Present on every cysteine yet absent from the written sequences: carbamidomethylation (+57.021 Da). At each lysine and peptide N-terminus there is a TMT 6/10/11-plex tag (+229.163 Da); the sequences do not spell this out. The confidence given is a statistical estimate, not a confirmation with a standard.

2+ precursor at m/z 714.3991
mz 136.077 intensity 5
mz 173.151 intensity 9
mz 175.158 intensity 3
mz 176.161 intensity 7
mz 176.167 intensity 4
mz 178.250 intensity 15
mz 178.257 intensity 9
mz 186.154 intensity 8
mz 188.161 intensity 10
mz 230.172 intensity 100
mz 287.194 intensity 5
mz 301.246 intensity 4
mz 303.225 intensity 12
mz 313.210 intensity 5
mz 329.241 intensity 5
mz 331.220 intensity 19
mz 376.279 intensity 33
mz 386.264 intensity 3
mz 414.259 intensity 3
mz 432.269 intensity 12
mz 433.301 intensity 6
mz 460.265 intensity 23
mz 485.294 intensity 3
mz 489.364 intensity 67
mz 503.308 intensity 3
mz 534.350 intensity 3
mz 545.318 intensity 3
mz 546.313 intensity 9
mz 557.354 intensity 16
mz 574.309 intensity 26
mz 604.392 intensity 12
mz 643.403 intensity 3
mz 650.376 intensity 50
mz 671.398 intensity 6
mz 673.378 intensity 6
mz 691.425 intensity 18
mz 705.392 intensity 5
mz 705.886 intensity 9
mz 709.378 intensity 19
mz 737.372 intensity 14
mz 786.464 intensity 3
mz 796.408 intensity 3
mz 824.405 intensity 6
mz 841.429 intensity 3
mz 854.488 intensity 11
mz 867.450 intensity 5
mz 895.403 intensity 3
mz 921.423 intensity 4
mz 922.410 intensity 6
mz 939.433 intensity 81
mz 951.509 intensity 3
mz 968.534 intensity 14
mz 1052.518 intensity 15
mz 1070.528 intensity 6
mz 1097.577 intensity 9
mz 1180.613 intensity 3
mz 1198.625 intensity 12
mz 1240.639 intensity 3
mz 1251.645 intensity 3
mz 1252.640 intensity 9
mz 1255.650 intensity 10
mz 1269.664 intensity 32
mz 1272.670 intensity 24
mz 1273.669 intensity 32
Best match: TENYSDLK
Conf.: near certain
PTMs: only the fixed ones | Explained intensity: 61% | Bond coverage: 7 of 7 | Protein: RNA binding S1 domain protein (Dhaf_2903, B8FYK3) | Location: 178-185 | Species: Desulfitobacterium hafniense | Neutral mass: 1426.784 Da | Order taken from the database: none
Peak assignments: 230.172 tag ion, 939.433 b6, 489.364 y2, 376.279 y1, 574.309 b3, 460.265 b2, 709.378 a4, 331.220 b1, 691.425 y4, 1052.518 b7, 737.372 b4, 968.534 y6, 604.392 y3, 432.269 a2, 303.225 a1, 854.488 y5, 546.313 a3, 1097.577 y7, 705.886 parent-NH3^2+, 824.405 b5, 922.410 b6-NH3, 705.392 parent-H2O^2+, 136.077 immonium Y, 921.423 b6-H2O, 951.509 y6-NH3, 796.408 a5

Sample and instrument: The sample is from Desulfitobacterium hafniense DCB-2. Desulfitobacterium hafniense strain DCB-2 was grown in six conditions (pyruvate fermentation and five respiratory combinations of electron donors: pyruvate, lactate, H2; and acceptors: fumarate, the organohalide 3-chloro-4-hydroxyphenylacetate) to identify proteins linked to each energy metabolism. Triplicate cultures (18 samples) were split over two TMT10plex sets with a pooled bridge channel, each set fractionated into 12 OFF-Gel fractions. Experimental condition: strain: DCB-2; material: cells; extract: OFF-Gel peptide fraction; fraction: 02. Digestion was done with trypsin. The instrument was Orbitrap Fusion Lumos, and the fragmentation method was HCD.